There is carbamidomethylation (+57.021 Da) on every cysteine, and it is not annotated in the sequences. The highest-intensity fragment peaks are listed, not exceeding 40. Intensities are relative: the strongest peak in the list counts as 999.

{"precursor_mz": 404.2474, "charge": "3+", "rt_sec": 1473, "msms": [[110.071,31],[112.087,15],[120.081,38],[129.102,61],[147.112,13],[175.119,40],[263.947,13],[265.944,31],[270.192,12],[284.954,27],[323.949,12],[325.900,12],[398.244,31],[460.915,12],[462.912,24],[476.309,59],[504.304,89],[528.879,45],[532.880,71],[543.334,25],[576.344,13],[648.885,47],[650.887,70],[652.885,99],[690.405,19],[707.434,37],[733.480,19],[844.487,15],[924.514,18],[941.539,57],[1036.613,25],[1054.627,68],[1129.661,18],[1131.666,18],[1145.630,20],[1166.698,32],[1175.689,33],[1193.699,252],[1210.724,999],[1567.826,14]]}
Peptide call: RLPHFTKRR
Confidence: high, 99%
Alternatives: nothing close
Elemental formula: C54H91N21O11 | Intensity explained: 62% | Backbone bonds with an ion: 5 of 8 | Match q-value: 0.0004 | Source protein: Transcription elongation factor SPT6 (SUPT6H, Q7KZ85) | Position in protein: 810-818 | Protein's organism: Homo sapiens | Measured neutral mass: 1209.720 Da
Peak identities:
175.119	y1
707.434	y5
844.487	y6
941.539	y7
1054.627	y8
270.192	b2
504.304	b4
1036.613	b8
543.334	y4-NH3
690.405	y5-NH3
924.514	y7-NH3
476.309	a4
398.244	parent-H2O 3+
1210.724	parent
110.071	immonium H
112.087	immonium R-NH3
120.081	immonium F

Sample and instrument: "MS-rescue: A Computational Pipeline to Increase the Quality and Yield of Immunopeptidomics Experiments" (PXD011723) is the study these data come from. The sample was prepared from Homo sapiens. No protease step here; the peptides were measured undigested. The instrument was Orbitrap Fusion Lumos.